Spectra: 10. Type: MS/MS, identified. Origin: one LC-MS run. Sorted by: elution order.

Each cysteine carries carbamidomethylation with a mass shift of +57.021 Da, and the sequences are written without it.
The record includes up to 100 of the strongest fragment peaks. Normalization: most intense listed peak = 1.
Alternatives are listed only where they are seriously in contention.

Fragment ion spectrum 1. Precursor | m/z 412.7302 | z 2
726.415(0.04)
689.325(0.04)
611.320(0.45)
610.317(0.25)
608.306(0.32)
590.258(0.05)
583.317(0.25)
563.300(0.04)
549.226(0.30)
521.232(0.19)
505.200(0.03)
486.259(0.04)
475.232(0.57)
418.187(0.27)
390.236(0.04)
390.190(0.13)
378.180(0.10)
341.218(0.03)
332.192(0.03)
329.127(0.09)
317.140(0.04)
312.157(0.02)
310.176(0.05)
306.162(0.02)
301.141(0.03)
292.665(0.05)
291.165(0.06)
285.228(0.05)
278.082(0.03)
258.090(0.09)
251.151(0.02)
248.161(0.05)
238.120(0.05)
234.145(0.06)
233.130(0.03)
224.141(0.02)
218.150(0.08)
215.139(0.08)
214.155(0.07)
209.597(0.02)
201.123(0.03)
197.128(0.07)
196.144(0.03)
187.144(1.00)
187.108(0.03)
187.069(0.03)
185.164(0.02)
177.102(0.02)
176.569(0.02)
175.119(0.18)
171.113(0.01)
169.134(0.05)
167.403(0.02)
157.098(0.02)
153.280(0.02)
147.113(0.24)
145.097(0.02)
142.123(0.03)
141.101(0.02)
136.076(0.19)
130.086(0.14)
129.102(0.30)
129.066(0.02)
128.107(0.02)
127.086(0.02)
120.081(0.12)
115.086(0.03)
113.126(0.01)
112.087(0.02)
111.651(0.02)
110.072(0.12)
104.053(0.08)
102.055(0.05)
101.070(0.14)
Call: TIGYVGSK
Chance of being right: 99%
Alternatives: nothing close
Chemical formula: C37H61N9O12
Monoisotopic mass: 823.4440 Da
Matched intensity: 33%
Explained peaks: y_1 = 147.113; y_2 = 234.145; y_3 = 291.165; y_4 = 390.236; y_6 = 610.317; b_2 = 215.139; y_1-H2O = 129.102; y_1-NH3 = 130.086; y_4-NH3++ = 187.108; b_2-H2O = 197.128; a_2 = 187.144; Imm-Y = 136.076
Another precursor seems to contribute: RCTMVDPCAK (3+, m/z 413.19): y_2 = 218.150; b_2 = 317.140; y_3 = 378.180; b_3 = 418.187; y_4 = 475.232; b_4 = 549.226; y_5 = 590.258; y_6 = 689.325

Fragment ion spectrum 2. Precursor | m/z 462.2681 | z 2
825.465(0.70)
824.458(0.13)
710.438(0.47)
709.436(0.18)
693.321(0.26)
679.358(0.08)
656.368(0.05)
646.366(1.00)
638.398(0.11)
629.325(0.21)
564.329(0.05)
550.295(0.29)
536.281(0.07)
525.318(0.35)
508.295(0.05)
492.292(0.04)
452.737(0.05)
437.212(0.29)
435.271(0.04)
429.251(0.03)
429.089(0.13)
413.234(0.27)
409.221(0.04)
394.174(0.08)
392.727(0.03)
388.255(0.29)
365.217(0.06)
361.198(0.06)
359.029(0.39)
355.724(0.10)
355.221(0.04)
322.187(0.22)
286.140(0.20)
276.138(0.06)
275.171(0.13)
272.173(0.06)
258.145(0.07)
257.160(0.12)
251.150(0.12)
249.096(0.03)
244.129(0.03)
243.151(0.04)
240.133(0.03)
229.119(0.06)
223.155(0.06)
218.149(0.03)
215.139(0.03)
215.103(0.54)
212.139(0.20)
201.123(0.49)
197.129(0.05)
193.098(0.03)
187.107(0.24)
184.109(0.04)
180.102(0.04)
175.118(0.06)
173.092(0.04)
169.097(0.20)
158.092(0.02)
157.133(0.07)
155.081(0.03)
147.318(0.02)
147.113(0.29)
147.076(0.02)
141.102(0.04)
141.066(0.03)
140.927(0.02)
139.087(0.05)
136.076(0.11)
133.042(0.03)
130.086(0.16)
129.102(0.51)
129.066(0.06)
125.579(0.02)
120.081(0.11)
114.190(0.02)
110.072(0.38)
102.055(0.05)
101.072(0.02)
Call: VDAIHIQK
Chance of being right: 99%
Alternatives: nothing close
Chemical formula: C41H70N12O12
Monoisotopic mass: 922.5236 Da
Matched intensity: 39%
Explained peaks: y_1 = 147.113; y_2 = 275.171; y_3 = 388.255; y_4 = 525.318; y_5 = 638.398; y_6 = 709.436; y_6++ = 355.221; y_7 = 824.458; b_2 = 215.103; b_3 = 286.140; b_5 = 536.281; y_1-H2O = 129.102; y_1-NH3 = 130.086; y_2-H2O = 257.160; a_2 = 187.107; a_3 = 258.145; int AIH = 322.187; int AIHI = 435.271; int DAIH = 437.212; int IHIQ = 492.292; Imm-Q = 101.072; Imm-H = 110.072

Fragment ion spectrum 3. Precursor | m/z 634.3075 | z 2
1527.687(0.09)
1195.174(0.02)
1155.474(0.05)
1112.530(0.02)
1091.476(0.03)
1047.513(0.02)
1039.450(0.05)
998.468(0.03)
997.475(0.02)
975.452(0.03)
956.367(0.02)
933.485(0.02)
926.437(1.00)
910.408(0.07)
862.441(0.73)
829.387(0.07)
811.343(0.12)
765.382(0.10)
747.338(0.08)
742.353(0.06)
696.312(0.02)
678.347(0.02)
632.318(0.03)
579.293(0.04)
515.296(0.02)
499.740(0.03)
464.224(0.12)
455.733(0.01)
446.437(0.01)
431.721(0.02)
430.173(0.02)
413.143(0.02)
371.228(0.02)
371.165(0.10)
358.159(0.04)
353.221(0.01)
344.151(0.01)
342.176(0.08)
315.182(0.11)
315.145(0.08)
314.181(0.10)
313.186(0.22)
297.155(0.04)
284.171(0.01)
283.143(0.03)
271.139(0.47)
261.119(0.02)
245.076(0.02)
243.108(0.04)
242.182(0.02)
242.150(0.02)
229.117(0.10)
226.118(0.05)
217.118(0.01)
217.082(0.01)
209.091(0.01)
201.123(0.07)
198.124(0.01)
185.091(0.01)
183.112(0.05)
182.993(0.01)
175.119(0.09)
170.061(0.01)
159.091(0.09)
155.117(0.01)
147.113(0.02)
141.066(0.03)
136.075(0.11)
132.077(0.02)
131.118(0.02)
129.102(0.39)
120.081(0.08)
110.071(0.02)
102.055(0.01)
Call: GVNAPSYSM[Oxidation]GLR
Chance of being right: 99%
Alternatives: nothing close
Chemical formula: C53H86N16O18S
Monoisotopic mass: 1266.6027 Da
Matched intensity: 58%
Explained peaks: y_1 = 175.119; y_5 = 579.293; y_6 = 742.353; y_7 = 829.387; y_8 = 926.437; y_9 = 997.475; b_3 = 271.139; b_4 = 342.176; y_5-CH4SO = 515.296; y_7-CH4SO = 765.382; y_8-CH4SO = 862.441; y_10-CH4SO = 1047.513; a_2 = 129.102; a_4 = 314.181; int PS = 185.091; Imm-Y = 136.075
Another precursor seems to contribute: IDEVDCM[Oxidation]TLR (2+, m/z 634.29): b_2 = 229.117; b_3 = 358.159; y_5 = 696.312; y_6 = 811.343; y_7 = 910.408; y_8 = 1039.450

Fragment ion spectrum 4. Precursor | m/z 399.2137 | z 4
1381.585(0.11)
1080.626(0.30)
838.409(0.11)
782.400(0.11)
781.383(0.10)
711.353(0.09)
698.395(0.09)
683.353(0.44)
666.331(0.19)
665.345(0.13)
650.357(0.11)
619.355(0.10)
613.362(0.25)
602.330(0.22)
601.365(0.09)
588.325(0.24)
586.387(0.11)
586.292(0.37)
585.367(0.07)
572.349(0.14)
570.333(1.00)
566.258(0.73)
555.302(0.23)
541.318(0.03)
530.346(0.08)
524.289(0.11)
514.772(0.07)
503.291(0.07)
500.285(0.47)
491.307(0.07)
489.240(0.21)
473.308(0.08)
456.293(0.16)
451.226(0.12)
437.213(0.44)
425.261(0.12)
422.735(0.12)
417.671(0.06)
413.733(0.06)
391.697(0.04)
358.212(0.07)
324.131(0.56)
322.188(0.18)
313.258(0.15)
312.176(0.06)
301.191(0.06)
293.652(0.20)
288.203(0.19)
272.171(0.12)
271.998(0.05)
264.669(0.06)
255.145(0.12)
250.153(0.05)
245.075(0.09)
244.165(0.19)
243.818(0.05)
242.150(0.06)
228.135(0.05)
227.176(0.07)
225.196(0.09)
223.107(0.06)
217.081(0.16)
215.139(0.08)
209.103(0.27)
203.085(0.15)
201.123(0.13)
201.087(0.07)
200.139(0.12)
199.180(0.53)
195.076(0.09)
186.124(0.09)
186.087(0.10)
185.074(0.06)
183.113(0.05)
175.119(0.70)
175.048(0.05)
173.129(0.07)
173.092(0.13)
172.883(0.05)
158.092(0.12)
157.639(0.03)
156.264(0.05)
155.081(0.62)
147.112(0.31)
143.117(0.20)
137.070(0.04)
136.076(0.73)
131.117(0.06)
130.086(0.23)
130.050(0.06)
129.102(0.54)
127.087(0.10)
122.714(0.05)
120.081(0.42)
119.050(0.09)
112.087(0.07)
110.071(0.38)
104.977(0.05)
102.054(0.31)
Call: AHDILEAENANLKR
Chance of being right: 98%
Alternatives: nothing close
Chemical formula: C67H112N22O23
Monoisotopic mass: 1592.8271 Da
Matched intensity: 20%
Explained peaks: y_1 = 175.119; y_4 = 530.346; y_5++ = 301.191; y_6++ = 358.212; y_7++ = 422.735; b_2 = 209.103; b_3 = 324.131; b_4 = 437.213; y_1-NH3 = 158.092; y_3-NH3++ = 200.139; y_6-NH3 = 698.395; y_7-H2O++ = 413.733; Imm-E = 102.054; Imm-H = 110.071; Imm-R-NH3 = 112.087

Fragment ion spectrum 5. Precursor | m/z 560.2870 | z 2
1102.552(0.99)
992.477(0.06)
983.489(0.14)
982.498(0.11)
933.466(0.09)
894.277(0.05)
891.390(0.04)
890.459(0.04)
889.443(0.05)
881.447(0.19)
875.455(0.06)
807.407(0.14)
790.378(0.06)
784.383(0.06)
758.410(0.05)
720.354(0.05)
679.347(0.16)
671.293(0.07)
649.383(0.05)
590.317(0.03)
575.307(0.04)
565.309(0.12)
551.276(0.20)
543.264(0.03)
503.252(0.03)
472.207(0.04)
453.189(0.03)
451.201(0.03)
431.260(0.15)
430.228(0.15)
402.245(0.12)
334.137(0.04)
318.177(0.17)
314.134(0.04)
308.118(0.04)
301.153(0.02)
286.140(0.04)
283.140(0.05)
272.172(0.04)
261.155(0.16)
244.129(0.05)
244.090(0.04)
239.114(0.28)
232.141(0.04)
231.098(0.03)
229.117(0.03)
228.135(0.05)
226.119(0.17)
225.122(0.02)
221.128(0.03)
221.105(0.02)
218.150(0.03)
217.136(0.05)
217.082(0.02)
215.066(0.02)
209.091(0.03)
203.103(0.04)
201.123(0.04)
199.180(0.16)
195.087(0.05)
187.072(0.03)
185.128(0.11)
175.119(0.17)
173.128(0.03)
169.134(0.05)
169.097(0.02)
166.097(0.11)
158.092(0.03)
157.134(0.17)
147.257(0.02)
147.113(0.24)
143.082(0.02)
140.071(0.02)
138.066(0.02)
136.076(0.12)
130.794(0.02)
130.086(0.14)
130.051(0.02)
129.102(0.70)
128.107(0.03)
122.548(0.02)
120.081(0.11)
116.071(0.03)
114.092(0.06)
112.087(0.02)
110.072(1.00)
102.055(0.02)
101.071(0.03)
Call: HTMTFALGNK
Chance of being right: 99%
Alternatives: nothing close
Chemical formula: C49H78N14O14S
Monoisotopic mass: 1118.5543 Da
Matched intensity: 43%
Explained peaks: y_1 = 147.113; y_2 = 261.155; y_3 = 318.177; y_4 = 431.260; y_8 = 881.447; y_9 = 982.498; b_2 = 239.114; y_1-H2O = 129.102; y_1-NH3 = 130.086; y_2-NH3 = 244.129; y_3-NH3 = 301.153; b_2-H2O = 221.105; b_4-H2O = 453.189; b_6-H2O = 671.293; b_7-H2O = 784.383; precursor-H2O++ = 551.276; int MTFA = 451.201; Imm-H = 110.072; Imm-F = 120.081

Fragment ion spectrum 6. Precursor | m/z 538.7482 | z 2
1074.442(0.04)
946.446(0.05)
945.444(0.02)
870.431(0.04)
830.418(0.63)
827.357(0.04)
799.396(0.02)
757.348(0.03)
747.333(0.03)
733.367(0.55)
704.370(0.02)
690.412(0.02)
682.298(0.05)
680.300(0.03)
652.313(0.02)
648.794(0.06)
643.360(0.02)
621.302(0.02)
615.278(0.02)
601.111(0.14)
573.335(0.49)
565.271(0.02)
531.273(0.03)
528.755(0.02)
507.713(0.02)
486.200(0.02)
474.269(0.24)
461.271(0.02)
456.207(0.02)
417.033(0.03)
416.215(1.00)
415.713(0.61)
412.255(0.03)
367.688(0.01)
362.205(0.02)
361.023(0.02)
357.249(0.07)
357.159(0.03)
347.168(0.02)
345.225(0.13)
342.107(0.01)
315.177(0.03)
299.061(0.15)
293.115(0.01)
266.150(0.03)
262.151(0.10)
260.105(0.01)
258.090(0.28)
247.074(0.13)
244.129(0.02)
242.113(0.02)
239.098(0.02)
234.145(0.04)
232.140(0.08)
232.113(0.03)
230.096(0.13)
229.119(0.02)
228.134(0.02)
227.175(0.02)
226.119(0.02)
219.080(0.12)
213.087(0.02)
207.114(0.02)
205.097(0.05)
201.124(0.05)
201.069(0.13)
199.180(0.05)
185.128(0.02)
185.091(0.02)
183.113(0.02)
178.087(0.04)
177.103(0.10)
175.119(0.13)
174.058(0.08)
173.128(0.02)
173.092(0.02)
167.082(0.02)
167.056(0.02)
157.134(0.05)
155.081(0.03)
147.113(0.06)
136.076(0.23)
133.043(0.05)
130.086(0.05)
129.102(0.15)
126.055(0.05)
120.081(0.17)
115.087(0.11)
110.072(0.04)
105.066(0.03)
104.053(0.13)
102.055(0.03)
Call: MDPCVELGR
Chance of being right: 99%
Alternatives: nothing close
Chemical formula: C43H73N13O15S2
Monoisotopic mass: 1075.4791 Da
Matched intensity: 50%
Explained peaks: y_1 = 175.119; y_2 = 232.140; y_3 = 345.225; y_4 = 474.269; y_5 = 573.335; y_6 = 733.367; y_7 = 830.418; y_7++ = 415.713; y_8 = 945.444; b_2 = 247.074; a_2 = 219.080; int DP-CO = 185.091; int VE-CO = 201.124; int DP = 213.087; int VE = 229.119; int PC-CO = 230.096; int CV-CO = 232.113; int PC = 258.090; int CV = 260.105; int PCV = 357.159; int PCVE = 486.200; Imm-E = 102.055; Imm-M = 104.053; Imm-C(cam) = 133.043

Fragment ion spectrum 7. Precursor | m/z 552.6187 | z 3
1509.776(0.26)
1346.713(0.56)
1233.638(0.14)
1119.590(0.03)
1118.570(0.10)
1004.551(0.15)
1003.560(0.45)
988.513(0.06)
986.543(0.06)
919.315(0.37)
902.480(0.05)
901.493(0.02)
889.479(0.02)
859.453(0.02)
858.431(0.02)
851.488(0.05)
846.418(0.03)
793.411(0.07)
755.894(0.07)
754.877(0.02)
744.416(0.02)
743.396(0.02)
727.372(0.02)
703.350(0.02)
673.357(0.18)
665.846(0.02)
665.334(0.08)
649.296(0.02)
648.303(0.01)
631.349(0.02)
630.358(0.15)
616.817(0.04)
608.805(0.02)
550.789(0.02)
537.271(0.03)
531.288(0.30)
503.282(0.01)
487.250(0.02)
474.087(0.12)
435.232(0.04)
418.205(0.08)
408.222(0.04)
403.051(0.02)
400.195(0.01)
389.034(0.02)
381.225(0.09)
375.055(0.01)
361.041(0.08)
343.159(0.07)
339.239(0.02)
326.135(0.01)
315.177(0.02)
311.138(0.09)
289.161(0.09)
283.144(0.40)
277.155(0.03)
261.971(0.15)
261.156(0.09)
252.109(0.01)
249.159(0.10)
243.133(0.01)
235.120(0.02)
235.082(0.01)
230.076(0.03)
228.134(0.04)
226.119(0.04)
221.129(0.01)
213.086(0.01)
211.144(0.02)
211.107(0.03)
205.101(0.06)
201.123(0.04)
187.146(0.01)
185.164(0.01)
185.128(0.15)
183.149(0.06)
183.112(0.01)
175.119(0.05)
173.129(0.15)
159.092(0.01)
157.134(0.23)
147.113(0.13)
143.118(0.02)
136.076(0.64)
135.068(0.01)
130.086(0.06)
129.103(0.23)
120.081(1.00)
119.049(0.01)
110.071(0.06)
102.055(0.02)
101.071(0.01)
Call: FYLNDPLKQEFNK
Chance of being right: 99%
Alternatives: nothing close
Chemical formula: C78H114N18O22
Monoisotopic mass: 1654.8355 Da
Matched intensity: 51%
Explained peaks: y_1 = 147.113; y_2 = 261.156; y_3 = 408.222; y_4 = 537.271; y_5 = 665.334; y_6 = 793.411; y_8 = 1003.560; y_9 = 1118.570; y_10++ = 616.817; y_11++ = 673.357; y_12++ = 754.877; b_2 = 311.138; b_9 = 1119.590; y_1-H2O = 129.103; y_1-NH3 = 130.086; y_5-NH3 = 648.303; y_7-NH3 = 889.479; y_8-NH3 = 986.543; y_9-H2O++ = 550.789; b_7-NH3 = 846.418; a_2 = 283.144; int PL-CO = 183.149; int PL = 211.144; int DP = 213.086; int LN = 228.134; int ND = 230.076; int YL-CO = 249.159; int YL = 277.155; int PLK = 339.239; int LND = 343.159; Imm-Q = 101.071; Imm-E = 102.055; Imm-F = 120.081; Imm-Y = 136.076

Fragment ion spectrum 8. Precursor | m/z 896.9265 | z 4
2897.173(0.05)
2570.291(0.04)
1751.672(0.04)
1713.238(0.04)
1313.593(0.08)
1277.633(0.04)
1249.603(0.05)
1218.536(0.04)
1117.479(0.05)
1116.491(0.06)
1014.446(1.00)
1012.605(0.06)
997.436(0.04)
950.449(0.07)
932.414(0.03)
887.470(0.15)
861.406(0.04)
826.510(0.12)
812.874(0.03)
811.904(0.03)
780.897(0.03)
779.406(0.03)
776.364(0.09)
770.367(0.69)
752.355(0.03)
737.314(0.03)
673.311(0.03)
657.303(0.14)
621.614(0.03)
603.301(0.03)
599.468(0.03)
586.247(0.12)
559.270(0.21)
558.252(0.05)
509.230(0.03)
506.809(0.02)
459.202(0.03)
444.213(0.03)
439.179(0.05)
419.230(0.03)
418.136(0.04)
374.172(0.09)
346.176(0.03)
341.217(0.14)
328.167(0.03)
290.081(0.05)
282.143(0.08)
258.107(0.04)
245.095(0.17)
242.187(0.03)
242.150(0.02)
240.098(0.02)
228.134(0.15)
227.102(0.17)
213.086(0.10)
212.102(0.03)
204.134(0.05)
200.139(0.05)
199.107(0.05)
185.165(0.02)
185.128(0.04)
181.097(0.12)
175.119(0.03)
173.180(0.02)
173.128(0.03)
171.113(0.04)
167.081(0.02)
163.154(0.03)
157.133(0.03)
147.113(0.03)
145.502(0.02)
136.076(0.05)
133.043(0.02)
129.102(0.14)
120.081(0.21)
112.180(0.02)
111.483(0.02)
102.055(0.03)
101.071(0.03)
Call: INLKPFISVCEQQEPDPEFPTTPM[Oxidation]PNPEEGK
Chance of being right: 90%
Alternatives: nothing close
Chemical formula: C158H242N38O53S2
Monoisotopic mass: 3583.6851 Da
Matched intensity: 77%
Explained peaks: y_1 = 147.113; y_2 = 204.134; y_5 = 559.270; y_6 = 673.311; y_7 = 770.367; y_8++ = 459.202; y_9 = 1014.446; y_10++ = 558.252; y_12 = 1313.593; y_12++ = 657.303; b_2 = 228.134; b_3 = 341.217; b_7 = 826.510; b_9 = 1012.605; b_9++ = 506.809; b_13++ = 779.406; y_1-H2O = 129.102; y_4-H2O = 444.213; y_7-H2O = 752.355; y_9-CH4SO = 950.449; y_9-NH3 = 997.436; y_12-CH4SO = 1249.603; a_2 = 200.139; int PT-CO = 171.113; int PT-H2O = 181.097; int PT = 199.107; int PN = 212.102; int PD = 213.086; int EP = 227.102; int EQ-H2O = 240.098; int PM[Oxidation] = 245.095; int EQ = 258.107; int CE = 290.081; int FPT-H2O = 328.167; int FPT = 346.176; int PEF = 374.172; int CEQ = 418.136; int EPDP = 439.179; int PDPEF = 586.247; Imm-Q = 101.071; Imm-E = 102.055; Imm-F = 120.081; Imm-C(cam) = 133.043

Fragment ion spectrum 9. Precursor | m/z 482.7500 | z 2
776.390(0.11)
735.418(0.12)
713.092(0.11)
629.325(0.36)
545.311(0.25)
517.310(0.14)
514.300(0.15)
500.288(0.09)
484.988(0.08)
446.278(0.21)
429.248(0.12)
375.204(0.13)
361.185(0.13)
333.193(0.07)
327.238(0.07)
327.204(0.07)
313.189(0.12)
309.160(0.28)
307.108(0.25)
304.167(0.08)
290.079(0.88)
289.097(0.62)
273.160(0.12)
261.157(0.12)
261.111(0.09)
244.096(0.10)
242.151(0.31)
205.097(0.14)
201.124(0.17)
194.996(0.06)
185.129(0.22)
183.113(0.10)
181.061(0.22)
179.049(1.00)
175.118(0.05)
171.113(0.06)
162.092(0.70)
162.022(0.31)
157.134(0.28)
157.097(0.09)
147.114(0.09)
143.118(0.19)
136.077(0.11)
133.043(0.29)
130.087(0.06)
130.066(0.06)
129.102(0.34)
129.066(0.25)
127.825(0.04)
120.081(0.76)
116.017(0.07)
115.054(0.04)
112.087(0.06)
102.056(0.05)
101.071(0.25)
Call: FGVGIALQC
Chance of being right: 99%
Alternatives: nothing close
Chemical formula: C43H69N11O12S
Monoisotopic mass: 963.4848 Da
Matched intensity: 46%
Explained peaks: y_1 = 179.049; y_2 = 307.108; b_2 = 205.097; b_3 = 304.167; b_4 = 361.185; b_6 = 545.311; y_2-H2O = 289.097; y_2-NH3 = 290.079; a_4 = 333.193; int GIA = 242.151; int ALQ = 313.189; int GVGI = 327.204; Imm-Q = 101.071; Imm-F = 120.081; Imm-C(cam) = 133.043

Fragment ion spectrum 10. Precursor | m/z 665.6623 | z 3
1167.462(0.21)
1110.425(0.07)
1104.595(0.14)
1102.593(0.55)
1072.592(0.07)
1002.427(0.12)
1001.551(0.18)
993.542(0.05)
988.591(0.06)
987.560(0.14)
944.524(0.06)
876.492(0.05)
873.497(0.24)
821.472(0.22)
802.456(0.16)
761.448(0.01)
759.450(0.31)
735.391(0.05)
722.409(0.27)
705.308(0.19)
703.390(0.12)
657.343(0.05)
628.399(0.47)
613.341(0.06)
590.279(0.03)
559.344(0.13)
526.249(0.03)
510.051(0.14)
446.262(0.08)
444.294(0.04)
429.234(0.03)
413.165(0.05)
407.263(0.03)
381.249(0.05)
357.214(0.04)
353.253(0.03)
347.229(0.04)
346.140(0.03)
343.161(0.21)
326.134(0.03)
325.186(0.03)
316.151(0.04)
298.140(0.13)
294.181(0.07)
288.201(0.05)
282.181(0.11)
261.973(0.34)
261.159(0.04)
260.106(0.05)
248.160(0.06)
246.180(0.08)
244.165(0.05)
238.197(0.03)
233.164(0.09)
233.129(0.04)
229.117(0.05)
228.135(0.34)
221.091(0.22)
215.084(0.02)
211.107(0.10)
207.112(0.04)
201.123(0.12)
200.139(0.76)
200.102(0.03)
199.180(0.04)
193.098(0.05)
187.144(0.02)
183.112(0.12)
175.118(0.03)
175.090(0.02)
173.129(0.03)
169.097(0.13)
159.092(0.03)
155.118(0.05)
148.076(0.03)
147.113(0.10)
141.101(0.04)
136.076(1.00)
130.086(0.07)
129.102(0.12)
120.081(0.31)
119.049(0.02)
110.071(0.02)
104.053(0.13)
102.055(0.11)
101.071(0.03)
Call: FLDDVDPAEYAMPALVTK
Chance of being right: 99%
Alternatives: nothing close
Chemical formula: C91H139N19O29S
Monoisotopic mass: 1993.9707 Da
Matched intensity: 34%
Explained peaks: y_1 = 147.113; y_2 = 248.160; y_3 = 347.229; y_6 = 628.399; y_7 = 759.450; y_9 = 993.542; b_2 = 261.159; b_5 = 590.279; b_6 = 705.308; y_1-H2O = 129.102; y_1-NH3 = 130.086; a_2 = 233.164; int PAL = 282.181; int PAE = 298.140; int PALV = 381.249; int DPAE = 413.165; Imm-E = 102.055; Imm-M = 104.053; Imm-F = 120.081; Imm-Y = 136.076
Another precursor seems to contribute: NLDLDSIIAEVK (2+, m/z 665.37): b_2 = 228.135; y_2 = 246.180; b_3 = 343.161; y_4 = 446.262; y_5 = 559.344; y_10 = 1102.593

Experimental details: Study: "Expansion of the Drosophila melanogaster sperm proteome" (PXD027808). The sample derives from Drosophila melanogaster. Sperm in LDS buffer with reducing agent, 1D SDS-PAGE, in-gel trypsin digestion; nano C18 EASY-spray column, 120 min acetonitrile gradient; Q Exactive, data-dependent Top 20 MS/MS. The sample: strain: w1118; material: sperm from seminal vesicles; time: 7 days old; medium: cornmeal medium. The digesting enzyme was trypsin. Source instrument: Q Exactive.